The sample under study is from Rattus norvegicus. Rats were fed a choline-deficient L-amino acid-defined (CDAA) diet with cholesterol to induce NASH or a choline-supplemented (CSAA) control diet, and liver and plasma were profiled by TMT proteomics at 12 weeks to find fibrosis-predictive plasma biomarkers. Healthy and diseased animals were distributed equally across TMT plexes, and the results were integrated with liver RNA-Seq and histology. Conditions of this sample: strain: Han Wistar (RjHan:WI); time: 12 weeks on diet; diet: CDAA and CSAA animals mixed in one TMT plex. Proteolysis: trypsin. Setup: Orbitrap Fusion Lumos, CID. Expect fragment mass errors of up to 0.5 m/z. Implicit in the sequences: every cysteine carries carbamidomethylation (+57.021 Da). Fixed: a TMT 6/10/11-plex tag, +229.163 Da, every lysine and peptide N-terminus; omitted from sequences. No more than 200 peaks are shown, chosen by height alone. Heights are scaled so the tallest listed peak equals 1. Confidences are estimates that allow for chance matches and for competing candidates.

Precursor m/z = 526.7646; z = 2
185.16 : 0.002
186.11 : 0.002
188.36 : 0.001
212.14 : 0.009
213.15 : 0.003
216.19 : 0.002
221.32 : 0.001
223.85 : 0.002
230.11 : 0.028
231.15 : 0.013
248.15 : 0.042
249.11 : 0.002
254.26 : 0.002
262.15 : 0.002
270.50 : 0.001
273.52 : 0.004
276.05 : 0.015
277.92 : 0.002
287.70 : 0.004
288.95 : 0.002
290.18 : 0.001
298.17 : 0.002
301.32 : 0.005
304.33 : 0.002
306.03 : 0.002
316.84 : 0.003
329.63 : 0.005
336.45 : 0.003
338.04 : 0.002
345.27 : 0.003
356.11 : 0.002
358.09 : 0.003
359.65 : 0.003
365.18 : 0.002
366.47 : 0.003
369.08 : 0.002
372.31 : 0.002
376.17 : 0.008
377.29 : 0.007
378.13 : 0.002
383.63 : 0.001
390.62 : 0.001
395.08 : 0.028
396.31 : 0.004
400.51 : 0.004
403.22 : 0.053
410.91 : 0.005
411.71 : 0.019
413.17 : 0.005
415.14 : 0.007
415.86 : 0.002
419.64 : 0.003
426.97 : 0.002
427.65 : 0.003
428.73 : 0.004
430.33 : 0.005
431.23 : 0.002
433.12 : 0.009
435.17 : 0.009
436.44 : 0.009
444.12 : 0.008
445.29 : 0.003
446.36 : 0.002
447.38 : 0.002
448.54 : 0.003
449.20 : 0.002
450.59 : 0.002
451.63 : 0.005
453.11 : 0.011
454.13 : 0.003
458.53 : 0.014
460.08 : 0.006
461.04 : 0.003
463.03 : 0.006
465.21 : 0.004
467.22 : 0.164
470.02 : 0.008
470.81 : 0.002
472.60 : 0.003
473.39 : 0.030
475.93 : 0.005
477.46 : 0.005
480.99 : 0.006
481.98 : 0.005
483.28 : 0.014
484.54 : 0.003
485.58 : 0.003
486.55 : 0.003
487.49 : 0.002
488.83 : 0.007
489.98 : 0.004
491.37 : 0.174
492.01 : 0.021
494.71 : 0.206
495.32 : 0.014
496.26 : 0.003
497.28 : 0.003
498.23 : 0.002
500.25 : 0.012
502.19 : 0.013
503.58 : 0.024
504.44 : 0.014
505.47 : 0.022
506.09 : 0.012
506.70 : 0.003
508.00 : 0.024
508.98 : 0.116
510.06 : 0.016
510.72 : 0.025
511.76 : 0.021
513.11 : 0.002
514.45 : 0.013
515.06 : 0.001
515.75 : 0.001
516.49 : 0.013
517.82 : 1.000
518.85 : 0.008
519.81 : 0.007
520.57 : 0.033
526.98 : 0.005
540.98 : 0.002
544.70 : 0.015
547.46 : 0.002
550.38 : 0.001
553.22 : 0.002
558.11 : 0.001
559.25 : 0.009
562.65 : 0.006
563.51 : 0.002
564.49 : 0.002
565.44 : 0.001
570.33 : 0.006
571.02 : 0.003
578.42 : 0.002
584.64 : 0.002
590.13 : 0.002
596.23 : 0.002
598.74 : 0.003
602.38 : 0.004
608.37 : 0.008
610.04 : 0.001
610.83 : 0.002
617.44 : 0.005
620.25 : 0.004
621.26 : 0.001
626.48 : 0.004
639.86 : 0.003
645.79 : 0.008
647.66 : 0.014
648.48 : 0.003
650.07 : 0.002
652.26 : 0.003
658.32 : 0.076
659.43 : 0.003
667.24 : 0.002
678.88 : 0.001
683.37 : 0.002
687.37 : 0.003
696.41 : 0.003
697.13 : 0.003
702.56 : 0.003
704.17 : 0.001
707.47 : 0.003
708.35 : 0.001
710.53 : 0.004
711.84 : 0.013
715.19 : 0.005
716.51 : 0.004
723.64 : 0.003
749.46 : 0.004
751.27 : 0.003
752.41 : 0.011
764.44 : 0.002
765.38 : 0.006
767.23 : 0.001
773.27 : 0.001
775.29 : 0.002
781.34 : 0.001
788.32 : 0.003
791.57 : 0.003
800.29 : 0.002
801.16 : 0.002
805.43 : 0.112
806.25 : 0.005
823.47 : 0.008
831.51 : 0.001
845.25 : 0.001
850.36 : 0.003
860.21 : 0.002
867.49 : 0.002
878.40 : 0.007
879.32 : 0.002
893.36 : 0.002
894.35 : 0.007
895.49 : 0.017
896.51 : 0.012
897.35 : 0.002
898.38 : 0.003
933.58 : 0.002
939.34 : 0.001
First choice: AGSNVM(ox)QT (secure, 98%)
Formula: C39[13C]4H74N11[15N]O16S | Calculated mass: 1051.5171 Da | Bonds covered: 2 of 7 | Cleavage: one end was not made by the enzyme | Residues whose order the peaks leave open: A1-V5, Q7-T8
Assignments:
517.82	precursor-18^2
805.43	b6
658.32	b5
248.15	y2
230.11	y2-18
395.08	y3
806.25	b6 isotope
659.43	b5 isotope